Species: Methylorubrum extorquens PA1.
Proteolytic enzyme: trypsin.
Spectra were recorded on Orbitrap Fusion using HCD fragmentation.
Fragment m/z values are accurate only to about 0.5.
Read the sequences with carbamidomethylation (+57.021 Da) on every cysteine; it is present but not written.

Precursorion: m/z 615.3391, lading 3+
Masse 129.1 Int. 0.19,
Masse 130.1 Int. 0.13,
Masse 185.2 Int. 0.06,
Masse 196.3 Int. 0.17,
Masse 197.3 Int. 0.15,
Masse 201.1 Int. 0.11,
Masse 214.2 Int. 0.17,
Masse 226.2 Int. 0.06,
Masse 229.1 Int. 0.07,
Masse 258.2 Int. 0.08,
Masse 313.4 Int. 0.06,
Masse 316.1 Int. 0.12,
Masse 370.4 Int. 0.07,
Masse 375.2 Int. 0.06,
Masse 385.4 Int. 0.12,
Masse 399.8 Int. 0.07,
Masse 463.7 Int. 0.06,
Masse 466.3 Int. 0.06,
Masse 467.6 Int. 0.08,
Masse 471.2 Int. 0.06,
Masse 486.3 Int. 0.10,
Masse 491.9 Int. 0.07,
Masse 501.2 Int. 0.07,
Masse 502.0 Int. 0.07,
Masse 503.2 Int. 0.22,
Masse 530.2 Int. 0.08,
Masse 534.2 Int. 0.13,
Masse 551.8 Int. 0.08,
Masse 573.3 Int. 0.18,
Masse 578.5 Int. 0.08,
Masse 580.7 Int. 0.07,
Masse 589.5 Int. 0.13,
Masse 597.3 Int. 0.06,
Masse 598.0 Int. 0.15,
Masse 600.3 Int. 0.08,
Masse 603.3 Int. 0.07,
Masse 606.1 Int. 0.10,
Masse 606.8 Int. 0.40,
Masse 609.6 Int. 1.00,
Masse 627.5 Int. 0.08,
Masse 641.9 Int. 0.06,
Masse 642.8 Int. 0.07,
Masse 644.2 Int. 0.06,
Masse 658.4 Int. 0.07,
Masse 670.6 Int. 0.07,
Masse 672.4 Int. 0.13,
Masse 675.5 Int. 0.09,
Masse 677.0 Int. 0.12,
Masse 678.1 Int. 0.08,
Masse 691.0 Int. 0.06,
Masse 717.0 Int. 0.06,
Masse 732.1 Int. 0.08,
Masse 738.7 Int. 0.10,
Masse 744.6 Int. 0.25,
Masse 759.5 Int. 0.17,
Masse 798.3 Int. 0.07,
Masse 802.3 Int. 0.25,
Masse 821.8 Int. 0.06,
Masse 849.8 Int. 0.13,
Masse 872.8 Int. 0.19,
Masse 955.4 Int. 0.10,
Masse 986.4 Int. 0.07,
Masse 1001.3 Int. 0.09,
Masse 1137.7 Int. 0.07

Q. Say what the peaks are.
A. y3 +VEK (375.2), y5 +VV (573.3), y6 +V (672.4), y7 +S (759.5), y8 +L (872.8), y12++ (658.4), y15++ +SAE (802.3), y1-H2O (129.1), y2-H2O (258.2), b13-H2O++ (677.0), a2 (214.2), b16++ or y16-H2O++ (849.8), parent-H2O+++ (609.6)

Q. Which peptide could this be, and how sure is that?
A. QLSAEKGEELSVVVVEK 99%

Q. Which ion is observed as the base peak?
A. Ion parent-H2O+++ is the peak at m/z 609.6: the whole peptide after loss of water.

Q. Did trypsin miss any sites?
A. n = 1; after K6.

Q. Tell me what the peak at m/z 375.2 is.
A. That peak, m/z 375.2, is y3: the last 3 residues (VEK), charge 1+.